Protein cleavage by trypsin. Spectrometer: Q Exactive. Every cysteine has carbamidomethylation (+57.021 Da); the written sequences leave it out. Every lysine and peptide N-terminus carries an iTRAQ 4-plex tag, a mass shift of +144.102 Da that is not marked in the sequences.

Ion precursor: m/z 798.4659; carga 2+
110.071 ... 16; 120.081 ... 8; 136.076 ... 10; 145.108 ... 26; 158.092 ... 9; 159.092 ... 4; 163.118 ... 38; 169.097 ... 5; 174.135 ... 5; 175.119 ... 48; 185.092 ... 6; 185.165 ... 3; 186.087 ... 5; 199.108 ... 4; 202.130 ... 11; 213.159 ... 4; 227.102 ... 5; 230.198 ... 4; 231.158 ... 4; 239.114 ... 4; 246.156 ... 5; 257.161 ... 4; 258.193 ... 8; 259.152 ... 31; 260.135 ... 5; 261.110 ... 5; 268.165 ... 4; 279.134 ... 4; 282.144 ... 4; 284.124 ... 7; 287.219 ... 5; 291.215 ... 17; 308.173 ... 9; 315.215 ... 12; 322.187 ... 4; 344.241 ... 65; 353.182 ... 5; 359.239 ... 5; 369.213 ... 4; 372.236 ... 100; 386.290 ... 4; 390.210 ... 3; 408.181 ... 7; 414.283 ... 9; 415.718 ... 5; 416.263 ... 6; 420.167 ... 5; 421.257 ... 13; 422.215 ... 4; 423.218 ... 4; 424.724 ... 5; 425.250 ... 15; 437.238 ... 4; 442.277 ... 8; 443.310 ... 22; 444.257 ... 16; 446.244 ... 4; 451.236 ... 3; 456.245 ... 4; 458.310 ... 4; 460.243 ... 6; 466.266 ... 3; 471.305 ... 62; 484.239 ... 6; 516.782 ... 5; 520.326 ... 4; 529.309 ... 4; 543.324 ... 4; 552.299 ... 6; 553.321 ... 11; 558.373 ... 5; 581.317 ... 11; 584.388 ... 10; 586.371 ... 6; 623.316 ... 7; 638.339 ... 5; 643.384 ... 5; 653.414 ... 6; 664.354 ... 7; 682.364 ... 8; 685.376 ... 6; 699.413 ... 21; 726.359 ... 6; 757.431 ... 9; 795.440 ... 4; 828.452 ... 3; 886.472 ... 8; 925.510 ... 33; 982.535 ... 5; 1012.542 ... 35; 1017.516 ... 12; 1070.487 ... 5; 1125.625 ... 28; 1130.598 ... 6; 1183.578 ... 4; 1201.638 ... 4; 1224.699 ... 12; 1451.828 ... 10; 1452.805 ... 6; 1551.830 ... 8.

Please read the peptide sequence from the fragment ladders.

The precursor at m/z 798.4659, charge 2+, has a neutral mass of 1594.917 Da.

The y ladder begins at 19.018 (water plus a proton) and is read from the C-terminus:
y1 175.119: +156.101 = R
y ion 442.277: +267.158 = unidentified residues
y ion 529.309: +87.032 = S
y ion 699.413: +170.104 = a gap that may be A + V, or G + L/I (this step gives no order)
y ion 828.452: +129.039 = E
y ion 925.510: +97.058 = P
y ion 1012.542: +87.032 = S
y ion 1125.625: +113.083 = L/I
y ion 1224.699: +99.074 = V
What remains between the final y ion and the whole peptide (MH+)? 371.23 = a gap that may be A + R, or L/I + N, or Q + V, after taking off the terminal +144.10 (this step gives no order)

b series from the N-terminal end, starting value H+ (1.007):
b1 202.130: +201.123 = G with the terminal +144.10
b2 259.152: +57.022 = G
b3 372.236: +113.084 = L/I
b4 471.305: +99.069 = V
b5 584.388: +113.083 = L/I

Reading, N- to C-terminus: GGLVLSPE[170.104 Da]S[267.158 Da]R (unresolved stretches are given as masses). L = Leu or Ile.

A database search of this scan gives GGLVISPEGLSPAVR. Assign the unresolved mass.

GL weighs 170.106, for the gap of 170.104.
PAV weighs 267.158, for the gap of 267.158.
The whole peptide comes to 1594.916 Da, against 1594.917 measured.

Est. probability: 99%
Fragment annotation: cleaved tag (145.108) | y1-NH3 (158.092) | internal PA (169.097) | a1 (174.135) | y1 (175.119) | internal SP (185.092) | internal LV-CO (185.165) | internal PE-CO (199.108) | b1 (202.130) | internal LV (213.159) | internal PE (227.102) | a2 (231.158) | y2-NH3 (257.161) | b2 (259.152) | internal PAV (268.165) | internal PEG (284.124) | a3 (344.241) | internal LSPA (369.213) | b3 (372.236) | y4-NH3 (425.250) | y4 (442.277) | a4 (443.310) | b4 (471.305) | internal PEGLS (484.239) | y5 (529.309) | b5 (584.388) | b6-H2O (653.414) | y7 (699.413) | y8 (828.452) | y9 (925.510) | y10 (1012.542) | y11 (1125.625) | y12 (1224.699)